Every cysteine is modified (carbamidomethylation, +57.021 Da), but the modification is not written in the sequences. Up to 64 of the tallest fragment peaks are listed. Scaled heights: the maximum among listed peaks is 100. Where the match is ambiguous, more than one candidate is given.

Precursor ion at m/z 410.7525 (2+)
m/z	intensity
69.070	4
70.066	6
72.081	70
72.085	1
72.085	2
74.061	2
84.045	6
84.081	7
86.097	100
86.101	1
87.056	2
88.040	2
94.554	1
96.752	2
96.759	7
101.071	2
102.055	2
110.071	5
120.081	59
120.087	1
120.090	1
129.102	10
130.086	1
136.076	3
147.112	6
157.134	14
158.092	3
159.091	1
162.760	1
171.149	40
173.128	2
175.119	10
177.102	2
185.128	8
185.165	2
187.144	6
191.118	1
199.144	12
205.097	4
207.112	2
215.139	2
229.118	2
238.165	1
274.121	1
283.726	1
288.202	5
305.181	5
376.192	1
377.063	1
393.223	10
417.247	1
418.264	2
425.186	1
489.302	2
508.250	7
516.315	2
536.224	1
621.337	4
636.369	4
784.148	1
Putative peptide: IAFALGTK (confidence 90%)
Modified residues: none
Mass error: +6.1 ppm
Explained intensity: 48%
Backbone bonds with an ion: 5 of 7
Protein: Aminotransferase class I/classII large domain-containing protein (TRIADDRAFT_53439, B3RP84)
Location: 367-374
Measured neutral mass: 819.490 Da
Ion assignments:
69.070	4	?
70.066	6	?
72.081	70	?
72.085	1	?
72.085	2	?
74.061	2	imm. T
84.045	6	?
84.081	7	imm. K-NH3
86.097	100	imm. L/I
86.101	1	?
87.056	2	?
88.040	2	?
94.554	1	?
96.752	2	?
96.759	7	?
101.071	2	?
102.055	2	?
110.071	5	?
120.081	59	imm. F
120.087	1	?
120.090	1	?
129.102	10	y1-H2O
130.086	1	y1-NH3
136.076	3	?
147.112	6	y1
157.134	14	a2
158.092	3	?
159.091	1	?
162.760	1	?
171.149	40	?
173.128	2	?
175.119	10	?
177.102	2	?
185.128	8	b2
185.165	2	?
187.144	6	?
191.118	1	?
199.144	12	?
205.097	4	?
207.112	2	?
215.139	2	?
229.118	2	?
238.165	1	?
274.121	1	?
283.726	1	?
288.202	5	?
305.181	5	y3
376.192	1	?
377.063	1	?
393.223	10	?
417.247	1	?
418.264	2	y4
425.186	1	?
489.302	2	y5
508.250	7	?
516.315	2	b5
536.224	1	?
621.337	4	?
636.369	4	y6
784.148	1	?

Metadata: Species sampled: Trichoplax sp. H2. Sample details: material: whole animals. Protein digestion was performed with trypsin. The peptide ions were fragmented by HCD; the mass spectrometer was Q Exactive.